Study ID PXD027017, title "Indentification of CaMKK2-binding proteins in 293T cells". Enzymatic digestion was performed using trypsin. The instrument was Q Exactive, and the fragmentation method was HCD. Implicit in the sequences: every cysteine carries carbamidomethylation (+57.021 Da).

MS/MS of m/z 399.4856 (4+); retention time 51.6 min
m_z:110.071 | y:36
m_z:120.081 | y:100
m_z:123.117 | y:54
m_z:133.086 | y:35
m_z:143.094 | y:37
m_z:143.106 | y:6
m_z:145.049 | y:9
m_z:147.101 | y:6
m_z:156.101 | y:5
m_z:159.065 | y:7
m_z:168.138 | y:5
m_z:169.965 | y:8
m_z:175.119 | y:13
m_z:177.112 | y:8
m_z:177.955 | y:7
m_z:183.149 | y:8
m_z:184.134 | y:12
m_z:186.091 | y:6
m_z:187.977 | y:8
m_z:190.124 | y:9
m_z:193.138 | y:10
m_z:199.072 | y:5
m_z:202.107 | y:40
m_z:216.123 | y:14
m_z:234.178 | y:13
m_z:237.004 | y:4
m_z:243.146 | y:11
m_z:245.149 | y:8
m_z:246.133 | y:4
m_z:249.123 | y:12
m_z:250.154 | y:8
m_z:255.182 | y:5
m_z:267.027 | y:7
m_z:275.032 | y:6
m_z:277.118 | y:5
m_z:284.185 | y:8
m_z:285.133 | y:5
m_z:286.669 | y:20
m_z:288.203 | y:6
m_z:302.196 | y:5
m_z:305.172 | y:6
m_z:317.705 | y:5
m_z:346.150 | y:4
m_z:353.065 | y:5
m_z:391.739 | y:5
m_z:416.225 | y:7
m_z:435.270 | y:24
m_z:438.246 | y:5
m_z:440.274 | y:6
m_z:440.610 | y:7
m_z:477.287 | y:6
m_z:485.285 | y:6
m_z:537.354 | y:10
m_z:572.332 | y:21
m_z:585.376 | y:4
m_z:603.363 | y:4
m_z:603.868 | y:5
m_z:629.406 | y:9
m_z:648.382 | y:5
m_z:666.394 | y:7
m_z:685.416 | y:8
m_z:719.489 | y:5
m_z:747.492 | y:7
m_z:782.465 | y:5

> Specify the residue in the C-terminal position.
R (arginine).

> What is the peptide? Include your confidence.
FELGRPLPLHFLR
Confidence in the match: very high, 99%

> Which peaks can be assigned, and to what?
Imm-H = 110.071 | Imm-F = 120.081 | y1 = 175.119 | a2 = 249.123 | b2 = 277.118 | y4++ = 286.669 | y2 = 288.203 | y6++ = 391.739 | y3 = 435.270 | y11+++ = 440.274 | y11+++ isotope = 440.610 | y4 = 572.332 | y10++ = 603.363 | y10++ isotope = 603.868 | y5 = 685.416 | y6 = 782.465

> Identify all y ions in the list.
y1, y2, y3, y4, y5, y6, y10 and y11.

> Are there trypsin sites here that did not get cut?
No missed sites.

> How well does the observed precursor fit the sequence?
The m/z should be 399.4859 in theory, so the error is -0.7 ppm.